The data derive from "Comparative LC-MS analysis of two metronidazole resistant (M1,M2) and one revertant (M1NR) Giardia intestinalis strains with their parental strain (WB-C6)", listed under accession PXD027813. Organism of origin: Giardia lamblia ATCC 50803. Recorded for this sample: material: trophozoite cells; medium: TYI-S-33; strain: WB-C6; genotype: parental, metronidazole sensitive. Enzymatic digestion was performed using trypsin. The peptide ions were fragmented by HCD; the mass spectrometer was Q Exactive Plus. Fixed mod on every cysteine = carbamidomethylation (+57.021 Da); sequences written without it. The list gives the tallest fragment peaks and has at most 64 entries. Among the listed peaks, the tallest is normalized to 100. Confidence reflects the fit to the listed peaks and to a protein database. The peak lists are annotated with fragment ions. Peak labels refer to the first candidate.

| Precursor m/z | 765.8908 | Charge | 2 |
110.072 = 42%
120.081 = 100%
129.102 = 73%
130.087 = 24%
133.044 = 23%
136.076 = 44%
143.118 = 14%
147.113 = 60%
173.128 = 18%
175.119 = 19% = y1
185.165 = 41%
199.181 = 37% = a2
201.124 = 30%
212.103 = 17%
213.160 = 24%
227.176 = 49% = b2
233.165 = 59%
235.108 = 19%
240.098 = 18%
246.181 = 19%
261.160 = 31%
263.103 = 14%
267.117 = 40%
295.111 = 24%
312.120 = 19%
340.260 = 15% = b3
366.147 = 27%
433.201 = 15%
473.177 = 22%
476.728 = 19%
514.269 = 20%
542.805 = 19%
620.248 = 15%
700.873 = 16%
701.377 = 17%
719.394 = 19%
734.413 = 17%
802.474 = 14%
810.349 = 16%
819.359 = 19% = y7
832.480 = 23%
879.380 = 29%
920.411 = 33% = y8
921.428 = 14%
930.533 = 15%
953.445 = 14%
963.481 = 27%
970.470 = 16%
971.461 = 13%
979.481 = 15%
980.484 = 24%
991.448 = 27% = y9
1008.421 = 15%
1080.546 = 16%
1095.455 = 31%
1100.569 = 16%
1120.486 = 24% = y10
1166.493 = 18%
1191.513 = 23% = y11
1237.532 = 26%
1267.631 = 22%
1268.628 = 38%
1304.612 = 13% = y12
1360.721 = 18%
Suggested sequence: LLLAEATSQDEQGR
Match confidence: confident
Modified residues: none
Molecular formula: C63H107N19O25
Cleavages seen: 7 of 13
Taxon: Giardia intestinalis
Observed mass: 1529.767 Da
Residues whose order the peaks leave open: S8-G13